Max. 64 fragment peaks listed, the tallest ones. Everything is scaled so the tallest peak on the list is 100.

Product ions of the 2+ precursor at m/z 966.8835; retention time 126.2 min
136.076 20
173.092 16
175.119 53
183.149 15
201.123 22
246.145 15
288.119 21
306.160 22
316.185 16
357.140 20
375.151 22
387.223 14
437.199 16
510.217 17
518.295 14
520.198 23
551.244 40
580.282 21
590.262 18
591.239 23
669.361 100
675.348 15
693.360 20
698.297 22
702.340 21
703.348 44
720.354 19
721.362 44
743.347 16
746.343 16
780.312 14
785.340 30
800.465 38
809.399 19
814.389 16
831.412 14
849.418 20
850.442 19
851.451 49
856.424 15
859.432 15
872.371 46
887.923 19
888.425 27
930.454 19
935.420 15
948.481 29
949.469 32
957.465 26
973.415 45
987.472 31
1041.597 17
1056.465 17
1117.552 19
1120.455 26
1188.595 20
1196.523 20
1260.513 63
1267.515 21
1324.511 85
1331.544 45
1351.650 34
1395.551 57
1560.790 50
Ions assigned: 1324.511 y11+ | 1260.513 y11-CH4SO+ | 1395.551 y12+ | 175.119 y1+ | 872.371 y7+ | 973.415 y8+ | 1331.544 y12-CH4SO+ | 551.244 y4+ | 785.340 y6+ | 1120.455 y9+ | 520.198 b5-H2O+ | 591.239 b6-H2O+ | 306.160 y2+ | 375.151 b4+ | 288.119 b3+ | 357.140 b4-H2O+ | 136.076 immonium Y | 1056.465 y9-CH4SO+ | 437.199 y3+ | 173.092 b2+
Suggested sequence: TADSYAGM(+15.99)M(+15.99)TSSFNMMR
ID confidence: almost certain, 99%
Formula: C77H121N21O29S4
Calculated monoisotopic mass: 1931.7522 Da
Mass error: +0.1 ppm
Share of listed intensity explained: 39%
Bonds covered: 13 of 16
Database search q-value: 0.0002
Order not fixed by the main ion series: T1-A2, G7-M8, S12-F13

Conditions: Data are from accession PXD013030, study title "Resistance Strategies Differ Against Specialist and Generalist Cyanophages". Digestion: trypsin. These are HCD spectra acquired on Q Exactive.